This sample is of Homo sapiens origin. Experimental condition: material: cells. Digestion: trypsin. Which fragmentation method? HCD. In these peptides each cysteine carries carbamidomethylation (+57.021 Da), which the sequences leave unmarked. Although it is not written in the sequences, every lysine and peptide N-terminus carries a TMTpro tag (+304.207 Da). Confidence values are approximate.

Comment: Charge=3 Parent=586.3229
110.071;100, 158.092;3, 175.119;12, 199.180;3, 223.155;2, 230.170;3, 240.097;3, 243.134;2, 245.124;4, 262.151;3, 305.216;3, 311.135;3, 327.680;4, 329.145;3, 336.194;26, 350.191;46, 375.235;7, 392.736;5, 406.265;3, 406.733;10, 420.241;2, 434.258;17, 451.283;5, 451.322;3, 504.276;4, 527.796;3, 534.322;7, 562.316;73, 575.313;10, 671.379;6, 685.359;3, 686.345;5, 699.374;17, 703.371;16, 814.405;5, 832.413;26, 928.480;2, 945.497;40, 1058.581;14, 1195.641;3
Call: EQHLLEQAELSR 99%
Mods: only the fixed ones | Chemical formula: C69[13C]7H126N20[15N]2O25 | Calculated mass: 1755.9440 Da | Precursor mass error: +1.6 ppm | Share of listed intensity explained: 89% | Bond coverage: 11 of 11 | Taxon: Homo sapiens
Peak assignments: 110.071 -> immonium H, 158.092 -> y1-NH3, 175.119 -> y1, 243.134 -> int LE, 245.124 -> y2-NH3, 262.151 -> y2, 305.216 -> whole tag, 311.135 -> int EQA-H2O, 329.145 -> int EQA, 350.191 -> b3(2+), 375.235 -> y3, 406.265 -> a1, 406.733 -> b4(2+), 434.258 -> b1, 504.276 -> y4, 527.796 -> b6(2+), 534.322 -> a2, 562.316 -> b2, 575.313 -> y5, 671.379 -> a3, 685.359 -> y6-H2O, 686.345 -> y6-NH3, 699.374 -> b3, 703.371 -> y6, 814.405 -> y7-H2O, 832.413 -> y7, 928.480 -> y8-NH3, 945.497 -> y8, 1058.581 -> y9, 1195.641 -> y10